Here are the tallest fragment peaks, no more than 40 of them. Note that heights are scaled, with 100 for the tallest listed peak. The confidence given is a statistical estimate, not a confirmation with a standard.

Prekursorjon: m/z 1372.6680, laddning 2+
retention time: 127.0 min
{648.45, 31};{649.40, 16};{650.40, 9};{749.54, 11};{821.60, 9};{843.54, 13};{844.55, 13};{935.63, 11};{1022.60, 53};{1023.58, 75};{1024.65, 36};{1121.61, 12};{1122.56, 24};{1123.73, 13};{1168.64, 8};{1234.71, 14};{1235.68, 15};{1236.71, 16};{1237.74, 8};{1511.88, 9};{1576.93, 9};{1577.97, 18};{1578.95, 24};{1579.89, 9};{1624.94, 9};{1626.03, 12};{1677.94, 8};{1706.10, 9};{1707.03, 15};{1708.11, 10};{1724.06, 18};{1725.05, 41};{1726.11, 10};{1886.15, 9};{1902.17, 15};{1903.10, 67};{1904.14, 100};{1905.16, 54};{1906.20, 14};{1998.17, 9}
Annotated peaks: y5 at 648.45, y5+i at 649.40, y6 at 749.54, b8 at 843.54, y8 at 935.63, y9 at 1022.60, y10 at 1121.61, b11 at 1168.64, y11 at 1234.71, y14 at 1576.93, y17 at 1902.17
Candidates, best first:
1. AEIVTEAEPEVDNLLVSDATPD(+57.02)GFR - very low

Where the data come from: Origin (species): Homo sapiens. Sample conditions: material: carotid atherosclerotic plaque tissue; clinical group: carotid atherosclerosis; method: SDS-PAGE in-gel tryptic digest, label-free LC-MS/MS; fraction: gel band 1. Peptides were generated by digestion with trypsin. Precursors were fragmented using CID. Fragments were measured at unit resolution, so match them within 0.5 m/z.